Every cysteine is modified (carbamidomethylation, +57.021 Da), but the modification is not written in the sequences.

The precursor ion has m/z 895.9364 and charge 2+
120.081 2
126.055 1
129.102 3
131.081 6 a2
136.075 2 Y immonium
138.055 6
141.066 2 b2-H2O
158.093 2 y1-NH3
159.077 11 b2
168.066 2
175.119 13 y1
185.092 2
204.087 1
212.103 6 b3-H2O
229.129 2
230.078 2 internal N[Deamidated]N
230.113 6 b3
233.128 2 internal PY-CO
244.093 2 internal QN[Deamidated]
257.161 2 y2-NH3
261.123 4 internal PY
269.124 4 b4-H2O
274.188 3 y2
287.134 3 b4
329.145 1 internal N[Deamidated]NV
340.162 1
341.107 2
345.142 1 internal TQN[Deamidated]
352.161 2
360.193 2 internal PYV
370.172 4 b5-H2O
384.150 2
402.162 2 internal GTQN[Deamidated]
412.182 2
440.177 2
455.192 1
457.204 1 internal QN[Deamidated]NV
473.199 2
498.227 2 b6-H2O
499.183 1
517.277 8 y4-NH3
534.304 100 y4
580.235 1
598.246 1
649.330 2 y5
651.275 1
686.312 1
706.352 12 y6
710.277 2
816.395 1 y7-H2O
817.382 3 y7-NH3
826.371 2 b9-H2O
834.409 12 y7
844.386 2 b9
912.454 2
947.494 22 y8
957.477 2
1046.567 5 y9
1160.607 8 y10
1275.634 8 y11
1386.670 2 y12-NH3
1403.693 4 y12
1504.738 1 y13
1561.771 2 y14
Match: SAAGTQN[Deamidated]NVLQGDPYVR (prob. 0.98)
Mods: deamidation on N7
Theoretical neutral mass: 1789.8595 Da
Precursor error: -0.7 ppm
Backbone bonds with an ion: 14 of 16
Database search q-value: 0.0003
Neutral mass: 1789.858 Da
Residues the ladder does not order: S1-A2, P14-Y15

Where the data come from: Protease used: trypsin. Acquisition instrument: Q Exactive.